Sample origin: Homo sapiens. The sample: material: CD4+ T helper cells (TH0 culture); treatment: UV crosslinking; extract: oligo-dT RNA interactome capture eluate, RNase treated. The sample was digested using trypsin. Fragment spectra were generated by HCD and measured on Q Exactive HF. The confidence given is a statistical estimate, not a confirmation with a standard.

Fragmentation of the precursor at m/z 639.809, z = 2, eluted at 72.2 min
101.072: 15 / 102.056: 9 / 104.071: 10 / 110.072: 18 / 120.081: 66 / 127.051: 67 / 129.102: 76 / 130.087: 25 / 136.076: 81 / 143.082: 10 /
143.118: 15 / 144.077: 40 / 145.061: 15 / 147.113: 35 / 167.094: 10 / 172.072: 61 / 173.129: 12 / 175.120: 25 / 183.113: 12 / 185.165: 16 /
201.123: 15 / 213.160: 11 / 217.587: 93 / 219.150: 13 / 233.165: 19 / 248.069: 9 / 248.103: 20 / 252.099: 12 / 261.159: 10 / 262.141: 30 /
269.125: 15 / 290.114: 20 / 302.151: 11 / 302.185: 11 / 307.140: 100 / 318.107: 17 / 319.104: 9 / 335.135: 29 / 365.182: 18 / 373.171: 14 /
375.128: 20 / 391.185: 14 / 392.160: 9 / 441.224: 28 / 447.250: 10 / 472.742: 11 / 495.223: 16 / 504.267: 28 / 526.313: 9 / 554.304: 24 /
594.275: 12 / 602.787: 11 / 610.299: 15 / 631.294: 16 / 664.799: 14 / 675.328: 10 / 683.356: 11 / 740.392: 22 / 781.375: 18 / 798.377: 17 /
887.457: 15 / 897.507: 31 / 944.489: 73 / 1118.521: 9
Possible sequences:
  [+57.0215]-NYGFVHIEDK (confidence 80%)
Precursor neutral mass: 1277.603 Da
Peaks accounted for: y(1) 147.113, y(2) 262.141, y(3) 391.185, y(4) 504.267, y(6) 740.392, y(7) 887.457, y(8) 944.489, y(8) 2+ 472.742, b(1) 172.072, b(2) 335.135, b(3) 392.160, y(1)-H2O 129.102, y(1)-NH3 130.087, y(3)-H2O 373.171, b(2)-NH3 318.107, b(3)-NH3 375.128, a(1) 144.077, a(2) 307.140, prec-NH3 2+ 631.294, internal GFVH 441.224, internal HIED 495.223, imm E 102.056, imm H 110.072, imm F 120.081, imm Y 136.076